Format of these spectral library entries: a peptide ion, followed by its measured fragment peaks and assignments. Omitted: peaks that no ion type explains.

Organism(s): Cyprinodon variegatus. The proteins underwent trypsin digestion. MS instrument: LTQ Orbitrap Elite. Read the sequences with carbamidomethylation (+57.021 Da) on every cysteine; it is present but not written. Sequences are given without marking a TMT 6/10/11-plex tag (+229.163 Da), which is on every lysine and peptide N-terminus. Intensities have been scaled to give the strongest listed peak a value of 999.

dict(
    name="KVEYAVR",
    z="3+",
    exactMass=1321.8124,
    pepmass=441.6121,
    peaks=[(136.076, 741, "immonium Y"), (158.092, 144, "y1-NH3"), (175.119, 879, "y1"), (230.170, 999, "intact tag"), (257.161, 118, "y2-NH3"), (343.751, 72, "b2(2+)"), (508.287, 252, "y4"), (559.433, 230, "a1"), (587.426, 146, "b1"), (637.330, 155, "y5"), (658.501, 163, "a2"), (736.398, 263, "y6"), (787.542, 197, "a3"), (815.538, 980, "b3"), (950.607, 484, "a4"), (978.602, 494, "b4"), (1021.644, 274, "a5"), (1049.639, 311, "b5"), (1322.817, 741, "precursor")]
)
Chance of being right: 99%

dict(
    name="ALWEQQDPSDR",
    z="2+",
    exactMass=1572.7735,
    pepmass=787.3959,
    peaks=[(175.119, 328, "y1"), (185.092, 52, "internal PS"), (230.170, 375, "intact tag"), (244.093, 29, "internal QD"), (273.120, 63, "y2-NH3"), (273.213, 190, "a1"), (300.119, 36, "internal DPS"), (301.208, 296, "b1"), (316.129, 38, "internal WE"), (360.153, 50, "y3-NH3"), (372.152, 32, "internal QQD"), (386.297, 89, "a2"), (414.291, 280, "b2"), (456.220, 89, "y4-H2O"), (457.204, 146, "y4-NH3"), (474.230, 999, "y4"), (572.376, 49, "a3"), (600.371, 114, "b3"), (729.412, 120, "b4"), (829.477, 33, "a5"), (845.379, 49, "y7"), (857.467, 46, "b5"), (1100.560, 134, "b7")]
)
Chance of being right: 99%

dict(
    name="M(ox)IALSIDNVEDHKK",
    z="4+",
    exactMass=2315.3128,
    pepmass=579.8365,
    peaks=[(110.071, 98, "immonium H"), (230.170, 999, "intact tag"), (376.275, 493, "y1"), (377.206, 247, "b1"), (426.291, 98, "b2-CH4SO"), (462.295, 47, "a2"), (490.290, 290, "b2"), (497.329, 288, "b3-CH4SO"), (561.327, 419, "b3"), (607.370, 59, "y6(2+)"), (610.412, 164, "b4-CH4SO"), (664.389, 81, "y7(2+)"), (674.411, 226, "b4"), (697.445, 221, "b5-CH4SO"), (713.391, 65, "y8-NH3(2+)"), (733.534, 115, "y2"), (743.433, 213, "b5-H2O"), (761.440, 227, "b5"), (870.592, 643, "y3"), (985.613, 281, "y4"), (1114.661, 432, "y5"), (1442.799, 240, "y8"), (1922.122, 46, "y13-H2O")]
)
Chance of being right: 99%

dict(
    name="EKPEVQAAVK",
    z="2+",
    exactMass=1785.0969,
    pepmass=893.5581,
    peaks=[(230.170, 999, "intact tag"), (331.218, 93, "a1"), (359.213, 149, "b1"), (376.275, 318, "y1"), (475.344, 137, "y2"), (546.382, 86, "y3"), (585.349, 124, "b6(2+)"), (617.419, 112, "y4"), (620.869, 74, "b7(2+)"), (656.385, 76, "b8(2+)"), (688.475, 315, "a2"), (716.471, 379, "b2"), (745.478, 116, "y5"), (844.547, 109, "y6"), (942.569, 150, "b4"), (1013.634, 89, "a5"), (1041.629, 153, "b5"), (1070.639, 316, "y8"), (1169.685, 138, "b6"), (1240.734, 121, "b7"), (1311.763, 130, "b8"), (1786.102, 967, "precursor")]
)
Chance of being right: 99%